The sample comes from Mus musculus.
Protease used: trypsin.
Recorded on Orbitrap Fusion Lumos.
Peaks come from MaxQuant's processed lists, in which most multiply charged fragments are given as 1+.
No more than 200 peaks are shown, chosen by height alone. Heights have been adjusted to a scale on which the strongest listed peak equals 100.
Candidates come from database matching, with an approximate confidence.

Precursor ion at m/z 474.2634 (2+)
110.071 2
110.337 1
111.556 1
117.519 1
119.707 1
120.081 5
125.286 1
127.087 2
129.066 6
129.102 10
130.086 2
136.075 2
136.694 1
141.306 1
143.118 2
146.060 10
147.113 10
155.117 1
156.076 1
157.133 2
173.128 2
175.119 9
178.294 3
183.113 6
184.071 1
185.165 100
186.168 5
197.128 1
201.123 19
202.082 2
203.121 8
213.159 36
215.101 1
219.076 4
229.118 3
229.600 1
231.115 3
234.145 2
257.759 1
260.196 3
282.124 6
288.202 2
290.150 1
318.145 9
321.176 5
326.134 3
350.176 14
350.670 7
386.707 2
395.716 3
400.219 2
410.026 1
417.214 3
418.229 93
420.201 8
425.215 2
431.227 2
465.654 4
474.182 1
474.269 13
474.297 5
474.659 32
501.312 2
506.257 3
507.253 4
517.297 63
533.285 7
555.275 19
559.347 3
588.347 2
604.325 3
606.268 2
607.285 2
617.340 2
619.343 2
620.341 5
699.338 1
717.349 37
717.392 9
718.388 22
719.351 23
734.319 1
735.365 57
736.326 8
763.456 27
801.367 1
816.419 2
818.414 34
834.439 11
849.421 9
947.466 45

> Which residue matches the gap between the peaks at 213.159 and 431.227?
With a residue mass of 218.069, tryptophan (W) with dioxidation matches the gap of 218.068.

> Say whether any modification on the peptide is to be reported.
Yes. Modification list: dioxidation on W3.

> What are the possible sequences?
LVW(diox)VPSSK
Confidence: fairly confident

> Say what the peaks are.
* 129.102 = y1-18
* 130.086 = y1-17
* 147.113 = y1
* 185.165 = a2
* 186.168 = a2 M+1
* 197.128 = int(VP)
* 213.159 = b2
* 234.145 = y2
* 290.150 = int(VW(diox)-28)
* 318.145 = int(VW(diox))
* 321.176 = y3
* 400.219 = y4-18
* 417.214 = int(VW(diox)V)
* 418.229 = y4
* 431.227 = b3
* 517.297 = y5
* 717.349 = y6-18
* 735.365 = y6
* 816.419 = y7-18
* 834.439 = y7